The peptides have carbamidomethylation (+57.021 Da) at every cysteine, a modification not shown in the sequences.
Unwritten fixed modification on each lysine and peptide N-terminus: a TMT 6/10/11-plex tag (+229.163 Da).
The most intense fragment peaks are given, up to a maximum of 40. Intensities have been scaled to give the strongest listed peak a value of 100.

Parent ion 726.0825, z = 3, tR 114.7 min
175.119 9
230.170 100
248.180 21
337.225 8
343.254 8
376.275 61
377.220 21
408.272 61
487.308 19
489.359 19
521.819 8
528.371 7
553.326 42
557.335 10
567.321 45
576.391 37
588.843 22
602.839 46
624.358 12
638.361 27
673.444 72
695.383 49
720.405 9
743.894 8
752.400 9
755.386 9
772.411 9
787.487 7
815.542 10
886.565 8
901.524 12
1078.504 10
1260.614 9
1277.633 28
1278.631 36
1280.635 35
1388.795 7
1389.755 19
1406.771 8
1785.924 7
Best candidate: KLDASCAANNPSLK 99%
Mods: only the fixed ones | Calculated monoisotopic mass: 2175.2290 Da | Bond coverage: 10 of 13 | Source protein: Serine-protein kinase ATM (ATM, Q13315) | Taxon: Homo sapiens | Observed mass: 2175.226 Da | Residues the ladder does not order: K1-D3, A4-S5
Marked peaks:
ion	m/z
cleaved tag	230.170
y(4)	673.444
b(3)²⁺	408.272
y(1)	376.275
b(9)²⁺	695.383
b(7)²⁺	602.839
b(6)²⁺	567.321
y(3)	576.391
b(8)²⁺	638.361
b(9)	1389.755
y(2)	489.359
b(5)²⁺	487.308
y(6)	901.524
b(3)	815.542
b(10)²⁺	752.400
precursor-NH3³⁺	720.405
b(10)-NH3²⁺	743.894
y(4)²⁺	337.225
y(5)	787.487

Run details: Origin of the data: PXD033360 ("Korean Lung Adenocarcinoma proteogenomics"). The sample derives from Homo sapiens. Experimental condition: material: lung tissue; clinical group: never-smoker lung adenocarcinoma without EGFR or ALK alteration; extract: tryptic peptides, high-pH reversed-phase fraction, global proteome; fraction: 16. Protein digestion was performed with trypsin. The instrument was Q Exactive, and the fragmentation method was HCD.